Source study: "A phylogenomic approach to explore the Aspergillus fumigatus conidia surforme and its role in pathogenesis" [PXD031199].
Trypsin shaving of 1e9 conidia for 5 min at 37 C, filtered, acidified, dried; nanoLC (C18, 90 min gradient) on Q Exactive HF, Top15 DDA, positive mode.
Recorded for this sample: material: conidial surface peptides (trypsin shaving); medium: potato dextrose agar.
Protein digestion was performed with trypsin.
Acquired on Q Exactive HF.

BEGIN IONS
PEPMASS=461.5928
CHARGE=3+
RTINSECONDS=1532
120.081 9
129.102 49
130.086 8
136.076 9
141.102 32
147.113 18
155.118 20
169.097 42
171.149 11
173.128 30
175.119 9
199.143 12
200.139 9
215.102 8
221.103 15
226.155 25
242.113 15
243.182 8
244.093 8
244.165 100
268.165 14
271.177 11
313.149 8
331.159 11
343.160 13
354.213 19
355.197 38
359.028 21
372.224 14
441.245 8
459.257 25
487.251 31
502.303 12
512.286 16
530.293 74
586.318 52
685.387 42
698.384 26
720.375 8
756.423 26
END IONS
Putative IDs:
  KASTAAPAVVDQPK (confident)
Cleavages seen: 10 of 13; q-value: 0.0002; Observed mass: 1381.757 Da; Stretches of unproven order: K1-A2, S3-A5
Marked peaks:
y1 147.113
y2 244.165
y3 372.224
y4 487.251
y5 586.318
y6 685.387
y7 756.423
b2 200.139
b5 459.257
b6 530.293
b8 698.384
y1-H2O 129.102
y1-NH3 130.086
y2-H2O 226.155
y3-H2O 354.213
y3-NH3 355.197
b5-H2O 441.245
b6-H2O 512.286
int AP-CO 141.102
int AP 169.097
int VV-CO 171.149
int VV 199.143
int VD 215.102
int DQ 244.093
int PAV 268.165
int ASTA 331.159
int VDQ 343.160